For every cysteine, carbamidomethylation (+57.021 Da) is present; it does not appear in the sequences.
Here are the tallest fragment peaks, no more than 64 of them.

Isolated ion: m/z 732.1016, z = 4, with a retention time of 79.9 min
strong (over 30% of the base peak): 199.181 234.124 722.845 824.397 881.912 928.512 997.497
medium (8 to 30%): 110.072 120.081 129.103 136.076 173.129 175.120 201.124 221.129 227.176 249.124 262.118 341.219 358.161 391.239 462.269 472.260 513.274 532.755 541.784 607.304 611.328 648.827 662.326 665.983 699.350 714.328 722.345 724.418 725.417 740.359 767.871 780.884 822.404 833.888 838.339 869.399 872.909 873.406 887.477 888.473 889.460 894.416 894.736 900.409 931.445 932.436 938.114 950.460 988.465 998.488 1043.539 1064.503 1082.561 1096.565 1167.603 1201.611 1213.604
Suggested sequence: LLEAHEEQNVDSYTEAVKEYDSISR
Estimated probability: 0.99
Elemental formula: C125H193N33O48
Intensity explained: 50%
Organism: Mus musculus
Residues the ladder does not order: E3-E7, Y20-D21, S22-S24
Fragment matches:
| m/z | ion |
|---|---|
| 175.120 | y1+ +R |
| 462.269 | y4+ +SIS |
| 740.359 | y6+ +YD |
| 869.399 | y7+ +E |
| 997.497 | y8+ +K |
| 1096.565 | y9+ +V |
| 1167.603 | y10+ +A |
| 648.827 | y11++ +E |
| 699.350 | y12++ +T |
| 780.884 | y13++ +Y |
| 824.397 | y14++ +S |
| 881.912 | y15++ +D |
| 931.445 | y16++ +V |
| 988.465 | y17++ +N |
| 900.409 | y23+++ |
| 227.176 | b2+ +LL |
| 822.404 | b7+ |
| 950.460 | b8+ +Q |
| 1064.503 | b9+ +N |
| 532.755 | b9++ |
| 722.345 | y6-H2O+ |
| 872.909 | y15-H2O++ |
| 873.406 | y15-NH3++ |
| 199.181 | a2+ |
| 173.129 | int SI-CO |
| 201.124 | int SI |
| 110.072 | immonium H |
| 136.076 | immonium Y |

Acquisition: Sample origin: Mus musculus. Experimental condition: genotype: wild type; health: healthy. The proteins had been digested by trypsin. Fragmentation: HCD; instrument: Q Exactive HF-X.